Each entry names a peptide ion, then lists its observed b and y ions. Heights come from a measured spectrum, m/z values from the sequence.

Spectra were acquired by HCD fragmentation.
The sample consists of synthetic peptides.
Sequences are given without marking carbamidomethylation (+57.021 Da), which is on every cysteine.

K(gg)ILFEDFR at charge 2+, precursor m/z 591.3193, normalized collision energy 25
175.119 20 y1
322.187 320 y2
356.229 300 b2
437.214 50 y3
469.313 230 b3
566.257 130 y4
616.382 60 b4
713.325 380 y5
745.424 30 b5
826.409 999 y6
860.451 180 b6
939.493 90 y7
1007.520 20 b7

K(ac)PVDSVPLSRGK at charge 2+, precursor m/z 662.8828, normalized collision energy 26
147.113 70 y1
268.166 140 b2
367.234 380 b3
447.267 40 y4
482.261 280 b4
529.304 150 y10++
561.319 30 b10++
569.293 90 b5
577.830 569 y11++
589.830 30 b11++
657.404 999 y6
668.361 220 b6
756.473 120 y7
843.505 310 y8
958.532 450 y9
1057.600 270 y10
1154.653 200 y11

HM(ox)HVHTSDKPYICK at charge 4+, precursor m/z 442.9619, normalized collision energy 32
147.113 260 y1
211.584 60 b3++
261.118 250 b4++
285.102 230 b2
307.143 999 y2
329.648 190 b5++
340.675 879 y5++
380.171 50 b6++
396.186 80 b10+++
404.723 80 y6++
416.873 140 y10+++
420.228 659 y3
422.160 190 b3
423.687 50 b7++
481.201 220 b8++
488.235 50 b12+++
495.582 60 y12+++
505.752 90 y8++
521.229 230 b4
545.248 80 b9++
556.276 320 y9++
583.291 599 y4
624.806 130 y10++
680.344 789 y5
808.439 40 y6
923.466 50 y7
1010.498 60 y8

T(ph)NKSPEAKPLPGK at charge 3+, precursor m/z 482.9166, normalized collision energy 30
147.113 170 y1
204.134 110 y2
256.166 210 y5++
301.187 939 y3
320.213 60 y6++
355.732 250 y7++
414.271 60 y4
468.779 210 y9++
511.324 999 y5
512.295 440 y10++
576.343 150 y11++
633.364 60 y12++
639.419 50 y6
710.456 60 y7
839.499 40 y8
936.551 140 y9
1023.583 50 y10

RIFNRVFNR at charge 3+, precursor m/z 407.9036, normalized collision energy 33
175.119 889 y1
218.619 40 y3++
270.192 330 b2
289.162 200 y2
344.206 430 b5++
346.204 40 y5++
393.740 130 b6++
403.225 60 y6++
417.261 380 b3
436.230 999 y3
467.275 200 b7++
476.759 509 y7++
524.296 300 b8++
531.304 340 b4
533.301 909 y8++
535.299 549 y4

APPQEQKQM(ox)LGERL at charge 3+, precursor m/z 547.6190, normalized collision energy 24
169.097 220 b2
474.267 20 y4
495.774 10 y8++
523.251 10 b5
559.803 30 y9++
587.351 10 y5
624.324 30 y10++
688.354 30 y11++
736.880 999 y12++
785.406 10 y13++

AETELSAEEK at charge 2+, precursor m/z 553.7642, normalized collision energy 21
147.113 30 y1
201.087 799 b2
276.155 60 y2
302.135 150 b3
405.198 50 y3
431.177 110 b4
453.724 509 y8++
476.235 100 y4
518.246 60 y9++
544.261 110 b5
563.267 420 y5
631.293 40 b6
676.351 350 y6
702.330 10 b7
805.394 240 y7
831.373 10 b8
906.441 999 y8
960.416 10 b9
1035.484 10 y9

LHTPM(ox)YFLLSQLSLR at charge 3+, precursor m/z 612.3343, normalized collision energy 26
175.119 60 y1
251.150 60 b2
288.203 60 y2
298.647 30 b5++
308.692 20 y5++
352.208 100 y6++
375.235 280 y3
380.178 90 b6++
408.751 60 y7++
453.713 360 b7++
465.293 20 y8++
488.319 370 y4
510.255 220 b8++
566.797 90 b9++
596.286 130 b5
610.313 40 b10++
616.378 300 y5
674.342 20 b11++
703.410 999 y6
730.884 20 b12++
759.349 240 b6
792.926 20 y13++
816.494 589 y7
906.418 310 b7
929.578 280 y8
1019.502 380 b8
1076.646 20 y9
1132.586 60 b9

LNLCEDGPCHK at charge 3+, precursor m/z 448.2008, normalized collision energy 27
147.113 150 y1
228.134 679 b2
271.131 60 y4++
284.172 130 y2
299.642 330 y5++
341.218 120 b3
357.155 50 y6++
421.677 90 y7++
444.202 60 y3
501.249 20 b4
501.692 909 y8++
541.255 170 y4
558.234 999 y9++
598.277 539 y5
598.745 90 b10++
615.255 669 y10++
713.304 370 y6
842.346 460 y7
1002.377 380 y8

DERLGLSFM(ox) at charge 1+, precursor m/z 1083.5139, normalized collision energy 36
166.053 350 y1
245.077 549 b2
313.122 300 y2
400.154 200 y3
401.178 999 b3
513.238 50 y4
514.262 300 b4
570.259 100 y5
571.283 200 b5
683.343 100 y6
684.367 250 b6
771.400 350 b7
839.444 200 y7
918.468 649 b8
968.487 849 y8